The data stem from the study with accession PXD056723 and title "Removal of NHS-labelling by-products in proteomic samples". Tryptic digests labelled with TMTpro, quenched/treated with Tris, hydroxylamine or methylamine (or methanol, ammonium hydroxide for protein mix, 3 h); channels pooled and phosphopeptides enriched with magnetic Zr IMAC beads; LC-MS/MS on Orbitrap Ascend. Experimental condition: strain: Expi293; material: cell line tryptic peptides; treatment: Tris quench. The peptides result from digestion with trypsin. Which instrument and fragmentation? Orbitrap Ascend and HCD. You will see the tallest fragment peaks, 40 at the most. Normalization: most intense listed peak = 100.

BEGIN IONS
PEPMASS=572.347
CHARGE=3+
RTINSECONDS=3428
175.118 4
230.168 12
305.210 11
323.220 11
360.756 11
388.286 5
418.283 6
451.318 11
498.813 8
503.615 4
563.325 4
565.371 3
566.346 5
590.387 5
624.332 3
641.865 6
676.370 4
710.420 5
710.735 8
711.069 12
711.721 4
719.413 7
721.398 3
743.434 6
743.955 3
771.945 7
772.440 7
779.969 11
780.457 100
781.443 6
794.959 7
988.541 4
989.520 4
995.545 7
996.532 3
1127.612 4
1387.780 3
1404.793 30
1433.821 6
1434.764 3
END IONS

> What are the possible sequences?
(+304.21)-LATEFELRK(+304.21) 95%

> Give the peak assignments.
360.756 y3²⁺ | 451.318 y1 | 498.813 y5²⁺ | 719.413 b4 | 995.545 b6 | 566.346 p-H2O³⁺ | 590.387 b3 | 563.325 y6²⁺

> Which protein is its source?
CCR4-NOT transcription complex subunit 1 (CNOT1, A5YKK6, Homo sapiens), residues 1523 to 1531 (other genes whose proteins hold it: 1).

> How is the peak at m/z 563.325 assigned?
It is y6²⁺ at m/z 563.325: the last 6 residues (EFELRK), charge 2+.

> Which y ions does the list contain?
y1, y3, y5 and y6.